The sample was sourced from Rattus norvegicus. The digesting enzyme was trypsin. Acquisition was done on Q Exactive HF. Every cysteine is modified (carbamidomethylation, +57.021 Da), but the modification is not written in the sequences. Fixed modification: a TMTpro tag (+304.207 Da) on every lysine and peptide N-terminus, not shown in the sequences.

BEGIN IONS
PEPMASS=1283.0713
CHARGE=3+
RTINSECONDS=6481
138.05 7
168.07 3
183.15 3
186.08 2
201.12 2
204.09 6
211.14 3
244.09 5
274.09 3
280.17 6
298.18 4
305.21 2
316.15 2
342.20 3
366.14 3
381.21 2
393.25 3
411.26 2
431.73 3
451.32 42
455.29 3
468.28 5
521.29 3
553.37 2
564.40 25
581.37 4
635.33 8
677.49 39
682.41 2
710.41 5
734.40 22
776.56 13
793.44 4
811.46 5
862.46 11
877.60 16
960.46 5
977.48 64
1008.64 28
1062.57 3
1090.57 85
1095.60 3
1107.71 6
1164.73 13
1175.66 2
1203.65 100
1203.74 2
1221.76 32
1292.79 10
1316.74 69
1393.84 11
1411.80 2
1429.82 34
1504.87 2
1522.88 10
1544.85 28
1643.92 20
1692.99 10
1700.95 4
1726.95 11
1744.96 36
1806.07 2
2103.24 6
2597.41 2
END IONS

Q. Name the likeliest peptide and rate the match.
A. SENVQDLLLLDVTPLSLGIETAGGVMTVLIK
Reliability: 99%
Alternative assignments: none found

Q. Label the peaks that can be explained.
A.
m/z 1203.65: b8
m/z 1090.57: b7
m/z 1316.74: b9
m/z 977.48: b6
m/z 451.32: y1
m/z 677.49: y3
m/z 1744.96: b13
m/z 1429.82: b10
m/z 1221.76: y9
m/z 1008.64: y6
m/z 1544.85: b11
m/z 564.40: y2
m/z 734.40: b4
m/z 1643.92: b12
m/z 877.60: y5
m/z 776.56: y4
m/z 1164.73: y8
m/z 1726.95: b13-H2O
m/z 862.46: b5
m/z 1393.84: y11
m/z 1522.88: y12
m/z 1692.99: y14
m/z 1292.79: y10
m/z 635.33: b3
m/z 2103.24: y18
m/z 280.17: int(VTP-H2O)
m/z 1107.71: y7
m/z 468.28: int(PLSLG)
m/z 244.09: int(EN)
m/z 960.46: b6-NH3
m/z 298.18: int(VTP)
m/z 581.37: int(PLSLGI)
m/z 342.20: int(DLL)
m/z 183.15: int(PL-CO)
m/z 1062.57: a7
m/z 455.29: int(DLLL)
m/z 521.29: b2
m/z 211.14: int(PL)
m/z 201.12: int(VT)
m/z 1175.66: a8
m/z 316.15: int(DVT)
m/z 305.21: whole tag
m/z 1411.80: b10-H2O
m/z 1806.07: y15
m/z 1504.87: y12-H2O
m/z 411.26: int(VTPL)
m/z 1203.74: y9-H2O

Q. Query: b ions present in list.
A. b2, b3, b4, b5, b6, b7, b8, b9, b10, b11, b12 and b13.

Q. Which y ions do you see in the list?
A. y1, y2, y3, y4, y5, y6, y7, y8, y9, y10, y11, y12, y14, y15 and y18.

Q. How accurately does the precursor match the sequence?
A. Calculated m/z: 1283.0714; error: -0.1 ppm.

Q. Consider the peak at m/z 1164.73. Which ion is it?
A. m/z 1164.73 is labelled y8, which refers to the last 8 residues (GVMTVLIK), charge 1+.